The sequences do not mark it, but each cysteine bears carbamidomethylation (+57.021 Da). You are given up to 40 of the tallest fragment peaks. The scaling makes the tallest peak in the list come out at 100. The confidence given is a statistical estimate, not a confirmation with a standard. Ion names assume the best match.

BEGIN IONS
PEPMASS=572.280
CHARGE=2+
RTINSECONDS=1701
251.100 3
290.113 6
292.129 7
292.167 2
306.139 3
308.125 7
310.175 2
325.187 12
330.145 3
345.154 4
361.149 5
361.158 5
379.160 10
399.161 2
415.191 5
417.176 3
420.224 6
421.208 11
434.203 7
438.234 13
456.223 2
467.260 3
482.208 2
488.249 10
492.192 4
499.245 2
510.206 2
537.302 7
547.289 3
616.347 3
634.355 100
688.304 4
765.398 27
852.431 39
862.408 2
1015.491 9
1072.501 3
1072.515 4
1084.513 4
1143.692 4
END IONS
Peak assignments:
310.175 y2 +YK
438.234 y3 +Q
537.302 y4 +V
634.355 y5 +P
765.398 y6 +M
852.431 y7 +S
1015.491 y8 +Y
1072.515 y9 +G
292.129 b3 +AGY
379.160 b4 +S
510.206 b5 +M
292.167 y2-H2O
420.224 y3-H2O
421.208 y3-NH3
499.245 y8-H2O 2+
361.149 b4-H2O
492.192 b5-H2O
482.208 a5
251.100 int(YS)
290.113 int(GYS-H2O)
308.125 int(GYS)
325.187 int(PVQ)
456.223 int(MPVQ)
488.249 int(PVQY)
Best hit: AGYSMPVQYK
Reliability: 99%
Other contenders: none
PTMs: none; Intensity explained: 84%; Backbone bonds with an ion: 8 of 9; From protein: aminomethyltransferase (gcvT, A0A0H3CD57); Protein positions: 31-40; Protein's organism: Caulobacter vibrioides; Measured neutral mass: 1142.545 Da; Cleavage: one end was not made by the enzyme; Stretches of unproven order: Y9-K10

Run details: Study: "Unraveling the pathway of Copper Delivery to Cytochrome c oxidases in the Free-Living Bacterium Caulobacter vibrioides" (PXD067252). The sample derives from Caulobacter vibrioides NA1000. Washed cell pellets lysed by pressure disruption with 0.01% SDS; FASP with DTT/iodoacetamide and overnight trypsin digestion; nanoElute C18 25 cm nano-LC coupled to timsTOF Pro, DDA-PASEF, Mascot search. Sample details: strain: NA1000; material: whole cells. The digest was prepared with trypsin. The mass spectrometer was timsTOF Pro.